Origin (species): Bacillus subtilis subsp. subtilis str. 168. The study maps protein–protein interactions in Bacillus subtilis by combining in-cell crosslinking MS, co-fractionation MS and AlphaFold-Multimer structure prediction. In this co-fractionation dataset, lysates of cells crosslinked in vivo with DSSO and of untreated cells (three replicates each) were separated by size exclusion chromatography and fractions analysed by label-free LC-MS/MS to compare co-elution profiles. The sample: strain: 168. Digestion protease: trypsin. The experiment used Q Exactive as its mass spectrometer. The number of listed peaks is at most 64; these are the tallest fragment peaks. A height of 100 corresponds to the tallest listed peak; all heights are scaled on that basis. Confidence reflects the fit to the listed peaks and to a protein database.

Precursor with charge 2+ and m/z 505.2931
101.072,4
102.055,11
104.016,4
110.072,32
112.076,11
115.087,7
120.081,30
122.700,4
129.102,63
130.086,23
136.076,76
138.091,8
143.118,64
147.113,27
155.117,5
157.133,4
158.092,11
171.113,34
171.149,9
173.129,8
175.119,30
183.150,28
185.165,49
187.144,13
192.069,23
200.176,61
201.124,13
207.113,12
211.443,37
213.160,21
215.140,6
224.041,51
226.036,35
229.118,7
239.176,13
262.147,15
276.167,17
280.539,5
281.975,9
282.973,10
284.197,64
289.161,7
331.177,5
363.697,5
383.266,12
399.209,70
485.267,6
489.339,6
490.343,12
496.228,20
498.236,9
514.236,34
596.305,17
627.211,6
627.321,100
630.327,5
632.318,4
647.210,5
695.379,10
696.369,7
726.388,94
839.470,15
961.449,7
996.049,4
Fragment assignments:
m/z 110.07: Imm-H
m/z 143.12: a2+
m/z 158.09: y1-NH3+
m/z 171.11: b2+
m/z 175.12: y1+
m/z 185.17: int(IV-CO)
m/z 201.12: int(LD-CO)
m/z 213.16: int(IV)
m/z 229.12: int(LD)
m/z 262.15: y2+
m/z 284.20: b3+
m/z 363.70: y6++
m/z 383.27: b4+
m/z 399.21: y3+
m/z 496.23: y4-H2O+
m/z 514.24: y4+
m/z 627.32: y5+
m/z 726.39: y6+
m/z 839.47: y7+
Proposed peptide: GLIVLDHSR - 0.99
Mods: none | Chemical formula: C44H76N14O13 | Explained intensity: 49% | Backbone bonds with an ion: 7 of 8 | Protein match: Putative triphosphatase YjbK (yjbK, O31609) | Protein's organism: Bacillus subtilis | Measured neutral mass: 1008.572 Da | Order taken from the database: G1-L2